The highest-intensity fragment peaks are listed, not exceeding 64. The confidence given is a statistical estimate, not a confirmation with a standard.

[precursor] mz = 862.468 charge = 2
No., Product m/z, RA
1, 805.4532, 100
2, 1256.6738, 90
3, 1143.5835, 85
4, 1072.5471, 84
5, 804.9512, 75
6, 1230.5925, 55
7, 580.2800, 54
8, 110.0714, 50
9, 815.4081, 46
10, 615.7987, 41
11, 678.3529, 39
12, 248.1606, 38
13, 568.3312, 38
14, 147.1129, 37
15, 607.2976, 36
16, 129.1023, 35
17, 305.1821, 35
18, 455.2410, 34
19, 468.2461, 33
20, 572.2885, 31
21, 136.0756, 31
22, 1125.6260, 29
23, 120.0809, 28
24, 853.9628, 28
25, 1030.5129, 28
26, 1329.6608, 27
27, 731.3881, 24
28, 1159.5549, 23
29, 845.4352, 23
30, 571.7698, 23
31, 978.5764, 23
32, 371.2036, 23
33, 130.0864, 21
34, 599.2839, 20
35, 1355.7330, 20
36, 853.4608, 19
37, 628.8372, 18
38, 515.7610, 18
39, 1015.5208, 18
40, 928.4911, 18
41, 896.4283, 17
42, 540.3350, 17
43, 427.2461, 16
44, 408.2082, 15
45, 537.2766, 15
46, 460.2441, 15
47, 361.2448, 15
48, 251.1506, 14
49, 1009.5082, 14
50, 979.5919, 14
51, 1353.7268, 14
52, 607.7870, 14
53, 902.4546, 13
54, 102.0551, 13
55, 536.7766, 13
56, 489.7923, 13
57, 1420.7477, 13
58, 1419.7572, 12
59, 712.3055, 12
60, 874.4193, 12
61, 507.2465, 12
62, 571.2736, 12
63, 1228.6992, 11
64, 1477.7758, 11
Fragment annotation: 805.4532 y15 2+ isotope, 1256.6738 b12, 804.9512 y15 2+, 248.1606 y2, 147.1129 y1, 129.1023 y1-H2O, 305.1821 y3, 468.2461 y4, 136.0756 imm Y, 1125.6260 b11, 120.0809 imm F, 853.9628 parent-NH3 2+, 978.5764 b10, 371.2036 b3, 130.0864 y1-NH3, 599.2839 y5, 853.4608 parent-H2O 2+, 628.8372 b12 2+, 1353.7268 y13, 489.7923 b10 2+, 1419.7572 b13, 874.4193 y8
Best candidate: DVRPVLGIGAFMYGTK
Reliability: very likely
Alternatives: none
Modifications: none | Monoisotopic mass: 1722.9127 Da | Bond coverage: 9 of 15 | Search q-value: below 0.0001 | From protein: Putative membrane protein (Celly_3259, F0RF60) | Taxon: Cellulophaga lytica | Stretches of unproven order: V2-R3, P4-I8, G9-A10
Probable second peptide in the scan: GFLHLYNGQEAVLAGSLHAMDLTK (3+, m/z 862.45): 361.2448 y3, 455.2410 b4, 678.3529 y6, 731.3881 b6, 815.4081 y7, 845.4352 b7, 902.4546 b8, 928.4911 y8, 1015.5208 y9, 1030.5129 b9, 1072.5471 y10, 1143.5835 y11, 1159.5549 b10, 1230.5925 b11, 1329.6608 b12, 1355.7330 y13

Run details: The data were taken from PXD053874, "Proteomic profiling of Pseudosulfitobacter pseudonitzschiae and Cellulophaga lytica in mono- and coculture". Organisms in this study: Cellulophaga lytica and Pseudosulfitobacter pseudonitzschiae. Sample details: material: cells from agar colonies; medium: RMAR agar (1.2% agar). Enzyme used for proteolysis: trypsin. MS instrument: Orbitrap Exploris 480 | fragmentation: HCD.